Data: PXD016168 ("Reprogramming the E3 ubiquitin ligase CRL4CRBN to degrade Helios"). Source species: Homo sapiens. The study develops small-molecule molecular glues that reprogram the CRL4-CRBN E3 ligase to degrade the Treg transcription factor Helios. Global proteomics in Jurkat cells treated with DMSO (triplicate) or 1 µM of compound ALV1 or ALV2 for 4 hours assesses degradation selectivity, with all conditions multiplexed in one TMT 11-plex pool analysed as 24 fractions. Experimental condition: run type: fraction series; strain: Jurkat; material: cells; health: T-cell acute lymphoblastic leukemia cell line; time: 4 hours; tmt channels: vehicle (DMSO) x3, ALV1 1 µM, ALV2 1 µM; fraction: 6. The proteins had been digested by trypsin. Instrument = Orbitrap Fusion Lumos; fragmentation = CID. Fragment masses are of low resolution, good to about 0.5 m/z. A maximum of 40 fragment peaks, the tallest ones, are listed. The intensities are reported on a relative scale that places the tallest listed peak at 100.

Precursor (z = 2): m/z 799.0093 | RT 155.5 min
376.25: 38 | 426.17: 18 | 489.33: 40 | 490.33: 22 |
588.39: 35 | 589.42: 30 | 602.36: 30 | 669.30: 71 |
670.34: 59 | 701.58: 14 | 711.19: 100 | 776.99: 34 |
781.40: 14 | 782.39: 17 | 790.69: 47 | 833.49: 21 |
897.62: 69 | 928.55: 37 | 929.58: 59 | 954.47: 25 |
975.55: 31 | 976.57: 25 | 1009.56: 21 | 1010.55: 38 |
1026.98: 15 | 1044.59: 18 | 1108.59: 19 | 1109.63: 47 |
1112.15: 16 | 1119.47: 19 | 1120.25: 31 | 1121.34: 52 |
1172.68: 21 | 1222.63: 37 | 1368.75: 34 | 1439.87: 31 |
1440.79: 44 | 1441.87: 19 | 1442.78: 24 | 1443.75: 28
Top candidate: [TMT6plex]-PVQDLNIVLK[TMT6plex]
Confidence: firm
Modifications: a TMT 6/10/11-plex tag on the N-terminus and a TMT 6/10/11-plex tag on K10; Chemical formula: C68[13C]8H131N15[15N]2O19; Monoisotopic mass: 1596.0016 Da; Precursor error: +1.5 ppm; Share of listed intensity explained: 23%; Cleavages seen: 7 of 9; From protein: Pseudouridylate synthase RPUSD2 (RPUSD2, Q8IZ73); Species: Homo sapiens; Precursor neutral mass: 1596.004 Da
Peak assignments:
376.25: 38 y1 | 426.17: 18 b2 | 489.33: 40 y2 | 490.33: 22 ? |
588.39: 35 y3 | 589.42: 30 ? | 602.36: 30 ? | 669.30: 71 b4 |
670.34: 59 ? | 701.58: 14 y4 | 711.19: 100 ? | 776.99: 34 ? |
781.40: 14 ? | 782.39: 17 b5 | 790.69: 47 ? | 833.49: 21 ? |
897.62: 69 ? | 928.55: 37 y6 | 929.58: 59 ? | 954.47: 25 ? |
975.55: 31 ? | 976.57: 25 ? | 1009.56: 21 b7 | 1010.55: 38 ? |
1026.98: 15 ? | 1044.59: 18 ? | 1108.59: 19 b8 | 1109.63: 47 ? |
1112.15: 16 ? | 1119.47: 19 ? | 1120.25: 31 ? | 1121.34: 52 ? |
1172.68: 21 ? | 1222.63: 37 ? | 1368.75: 34 ? | 1439.87: 31 ? |
1440.79: 44 ? | 1441.87: 19 ? | 1442.78: 24 ? | 1443.75: 28 ?